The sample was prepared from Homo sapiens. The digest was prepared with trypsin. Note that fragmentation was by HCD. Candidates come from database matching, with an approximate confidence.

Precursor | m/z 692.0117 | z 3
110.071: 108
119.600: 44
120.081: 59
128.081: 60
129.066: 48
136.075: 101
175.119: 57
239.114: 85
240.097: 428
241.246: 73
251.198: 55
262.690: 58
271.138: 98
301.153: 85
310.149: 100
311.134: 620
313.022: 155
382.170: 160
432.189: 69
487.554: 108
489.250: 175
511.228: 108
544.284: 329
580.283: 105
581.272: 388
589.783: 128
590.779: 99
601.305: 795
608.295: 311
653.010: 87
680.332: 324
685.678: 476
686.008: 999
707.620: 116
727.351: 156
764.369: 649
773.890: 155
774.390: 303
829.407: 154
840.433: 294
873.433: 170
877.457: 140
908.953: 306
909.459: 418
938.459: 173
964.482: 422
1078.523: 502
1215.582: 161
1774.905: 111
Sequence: QQAAQAFIHNSLYGPGTNR picked at isotope +1
Confidence: probable, 90%
Runners-up: none
Formula: C90H137N29O28
Monoisotopic mass: 2072.0188 Da
Explained intensity: 85%
Bond coverage: 11 of 18
Source protein: U3 small nucleolar RNA-associated protein NOL7 (NOL7, Q9UMY1)
Protein positions: 187-205
Taxon: Homo sapiens
Observed mass: 2073.013 Da (M+1 peak)
Order not fixed by the main ion series: A4-Q5, A6-I8, P15-N18
Fragment matches: 110.071 (imm H); 120.081 (imm F); 136.075 (imm Y); 175.119 (y1); 239.114 (b2-H2O); 240.097 (b2-NH3); 271.138 (int QAA); 301.153 (y6²⁺); 310.149 (b3-H2O); 311.134 (b3-NH3); 382.170 (b4-NH3); 489.250 (b9-H2O²⁺); 544.284 (y5); 580.283 (b6-H2O); 581.272 (b6-NH3); 589.783 (b11-H2O²⁺); 601.305 (y6); 608.295 (y11²⁺); 685.678 (precursor-H2O³⁺); 686.008 (precursor-NH3³⁺); 727.351 (b7-H2O); 764.369 (y7); 773.890 (y14²⁺); 774.390 (y14²⁺ iso1); 829.407 (y15-NH3²⁺); 840.433 (b8-H2O); 873.433 (y16²⁺); 877.457 (y8); 908.953 (y17²⁺); 909.459 (y17²⁺ iso1); 964.482 (y9); 1078.523 (y10); 1215.582 (y11)